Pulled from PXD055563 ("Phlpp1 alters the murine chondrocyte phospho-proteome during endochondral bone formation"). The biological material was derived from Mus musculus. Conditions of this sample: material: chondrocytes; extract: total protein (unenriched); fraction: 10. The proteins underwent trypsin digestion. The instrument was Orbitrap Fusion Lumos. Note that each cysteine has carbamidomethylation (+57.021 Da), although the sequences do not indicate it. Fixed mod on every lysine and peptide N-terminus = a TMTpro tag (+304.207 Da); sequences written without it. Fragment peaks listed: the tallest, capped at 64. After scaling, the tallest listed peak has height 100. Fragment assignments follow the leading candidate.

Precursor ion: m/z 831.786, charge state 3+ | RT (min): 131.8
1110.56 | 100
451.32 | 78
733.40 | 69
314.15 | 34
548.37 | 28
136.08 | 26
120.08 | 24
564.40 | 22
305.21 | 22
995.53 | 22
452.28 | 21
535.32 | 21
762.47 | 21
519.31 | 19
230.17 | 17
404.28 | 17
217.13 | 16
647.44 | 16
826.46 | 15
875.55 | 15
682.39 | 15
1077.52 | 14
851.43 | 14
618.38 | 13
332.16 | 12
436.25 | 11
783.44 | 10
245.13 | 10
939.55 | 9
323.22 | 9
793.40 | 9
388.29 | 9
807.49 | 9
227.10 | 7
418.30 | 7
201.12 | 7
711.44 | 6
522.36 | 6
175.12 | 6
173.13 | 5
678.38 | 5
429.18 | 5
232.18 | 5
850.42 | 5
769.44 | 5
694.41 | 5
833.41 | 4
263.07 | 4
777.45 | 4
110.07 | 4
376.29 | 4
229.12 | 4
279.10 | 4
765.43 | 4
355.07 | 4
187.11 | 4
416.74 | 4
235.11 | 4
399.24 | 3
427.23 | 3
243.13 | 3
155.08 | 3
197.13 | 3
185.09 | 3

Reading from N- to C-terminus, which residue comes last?
Lysine, written K.

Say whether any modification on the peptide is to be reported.
Yes. To report: oxidation on M14.

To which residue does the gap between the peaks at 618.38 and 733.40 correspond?
Subtraction gives 115.02, which matches the residue mass of aspartate (D) (115.03).

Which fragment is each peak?
120.08 is Imm-F; 136.08 is Imm-Y; 173.13 is internal SI-CO; 201.12 is internal SI; 217.13 is internal PF-CO; 229.12 is internal LD; 235.11 is internal FS; 245.13 is internal PF; 263.07 is internal DM[Oxidation]; 279.10 is internal YD; 305.21 is tag ion; 314.15 is internal PFS-H2O; 332.16 is internal PFS; 376.29 is a(1); 404.28 is b(1); 451.32 is y(1); 519.31 is b(2); 564.40 is y(2); 618.38 is b(3); 647.44 is y(3)-CH4SO; 694.41 is y(3)-NH3; 711.44 is y(3); 733.40 is b(4); 762.47 is y(4)-CH4SO; 826.46 is y(4); 875.55 is y(5)-CH4SO; 939.55 is y(5); 995.53 is b(6); 1110.56 is b(7)

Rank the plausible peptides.
VDVDVYDPFSILDM[Oxidation]LK
Probability correct: 0.99
Close rivals: n/a

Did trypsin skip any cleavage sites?
No.

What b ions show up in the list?
b1, b2, b3, b4, b6 and b7.